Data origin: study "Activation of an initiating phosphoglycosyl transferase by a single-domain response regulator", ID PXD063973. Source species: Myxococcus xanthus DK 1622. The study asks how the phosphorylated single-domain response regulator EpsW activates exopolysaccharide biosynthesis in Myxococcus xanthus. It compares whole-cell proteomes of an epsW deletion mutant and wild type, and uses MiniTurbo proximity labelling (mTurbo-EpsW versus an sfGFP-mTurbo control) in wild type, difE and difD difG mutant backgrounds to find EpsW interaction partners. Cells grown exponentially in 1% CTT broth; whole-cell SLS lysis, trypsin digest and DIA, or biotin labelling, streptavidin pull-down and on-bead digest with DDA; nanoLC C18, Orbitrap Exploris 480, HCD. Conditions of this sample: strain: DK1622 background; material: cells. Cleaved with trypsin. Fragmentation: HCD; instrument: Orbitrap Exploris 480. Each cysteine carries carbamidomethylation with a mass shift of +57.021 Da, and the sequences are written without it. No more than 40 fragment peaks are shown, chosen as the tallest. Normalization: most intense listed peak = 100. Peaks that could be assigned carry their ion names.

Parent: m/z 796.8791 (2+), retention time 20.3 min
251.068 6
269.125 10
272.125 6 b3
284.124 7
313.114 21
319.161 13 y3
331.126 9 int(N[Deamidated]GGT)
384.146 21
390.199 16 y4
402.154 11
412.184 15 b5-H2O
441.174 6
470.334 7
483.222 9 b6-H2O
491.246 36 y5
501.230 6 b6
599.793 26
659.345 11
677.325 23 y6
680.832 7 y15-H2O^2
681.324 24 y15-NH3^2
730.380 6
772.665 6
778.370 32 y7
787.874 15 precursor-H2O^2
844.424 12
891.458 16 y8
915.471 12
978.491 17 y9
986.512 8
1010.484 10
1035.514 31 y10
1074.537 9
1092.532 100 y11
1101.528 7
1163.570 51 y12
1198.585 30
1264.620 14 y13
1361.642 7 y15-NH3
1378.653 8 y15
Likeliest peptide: VN[Deamidated]GGTAGGSLTWTADGK, fairly confident
PTMs: deamidation on N2 | Chemical formula: C67H105N19O26 | Calculated monoisotopic mass: 1591.7478 Da | Mass error: -2.6 ppm | Matched intensity: 67% | Bonds covered: 13 of 16 | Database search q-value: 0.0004 | Source protein: prolyl oligopeptidase (MXAN_3129, Q1D7P1) | Observed mass: 1591.744 Da | Stretches of unproven order: V1-N2, D15-K17